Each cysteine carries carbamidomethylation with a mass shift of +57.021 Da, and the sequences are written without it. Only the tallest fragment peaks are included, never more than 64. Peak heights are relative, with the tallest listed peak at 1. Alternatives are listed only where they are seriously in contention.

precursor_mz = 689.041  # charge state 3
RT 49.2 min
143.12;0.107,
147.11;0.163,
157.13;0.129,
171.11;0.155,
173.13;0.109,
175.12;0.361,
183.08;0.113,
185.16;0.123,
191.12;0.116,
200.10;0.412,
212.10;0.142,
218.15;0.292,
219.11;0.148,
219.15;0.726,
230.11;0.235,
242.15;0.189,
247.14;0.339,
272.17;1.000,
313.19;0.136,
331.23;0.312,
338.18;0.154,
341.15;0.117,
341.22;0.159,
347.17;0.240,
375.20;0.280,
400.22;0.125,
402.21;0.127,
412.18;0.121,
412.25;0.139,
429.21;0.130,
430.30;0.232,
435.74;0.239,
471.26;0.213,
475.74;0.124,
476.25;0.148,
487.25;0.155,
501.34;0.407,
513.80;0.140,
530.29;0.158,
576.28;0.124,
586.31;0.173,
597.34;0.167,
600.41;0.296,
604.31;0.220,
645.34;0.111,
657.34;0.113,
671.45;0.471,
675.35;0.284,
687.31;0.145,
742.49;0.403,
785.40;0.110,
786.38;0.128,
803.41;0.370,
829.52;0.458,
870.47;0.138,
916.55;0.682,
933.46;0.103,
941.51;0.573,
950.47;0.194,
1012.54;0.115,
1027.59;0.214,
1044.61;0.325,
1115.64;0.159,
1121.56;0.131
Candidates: {"FVQTQAQFAQSSAAVAVIAK": "99%"}
Chemical formula: C93H149N25O28 | Calculated monoisotopic mass: 2064.1004 Da | Explained intensity: 65% | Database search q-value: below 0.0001 | From protein: Polysaccharide chain length determinant N-terminal domain-containing protein (FRAAL6249, Q0RCF3) | Taxon: Frankia alni | Precursor neutral mass: 2064.101 Da
Identified fragments:
ion	m/z
y1 +K	147.11
y2 +A	218.15
y3 +I	331.23
y4 +V	430.30
y5 +A	501.34
y6 +V	600.41
y7 +A	671.45
y8 +A	742.49
y9 +S	829.52
y10 +S	916.55
y11 +Q	1044.61
y12 +A	1115.64
b2 +FV	247.14
b3 +Q	375.20
b4 +T	476.25
b5 +Q	604.31
b6 +A	675.35
b7 +Q	803.41
b8 +F	950.47
y11-NH3	1027.59
y11-H2O²⁺	513.80
b6-H2O	657.34
b7-H2O	785.40
b7-NH3	786.38
b8-NH3	933.46
a2	219.15
internal-AV-CO	143.12
internal-AV	171.11
internal-FA-CO	191.12
internal-QA	200.10
internal-QT-H2O	212.10
internal-FA	219.11
internal-QT	230.11
internal-AAV	242.15
internal-AAVA	313.19
internal-AVAV	341.22
internal-AQF	347.17
internal-QTQA	429.21

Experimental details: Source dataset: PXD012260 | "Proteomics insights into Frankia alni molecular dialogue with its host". This one is from Frankia alni ACN14a. Digestion was done with trypsin. Analysis was carried out on Q Exactive.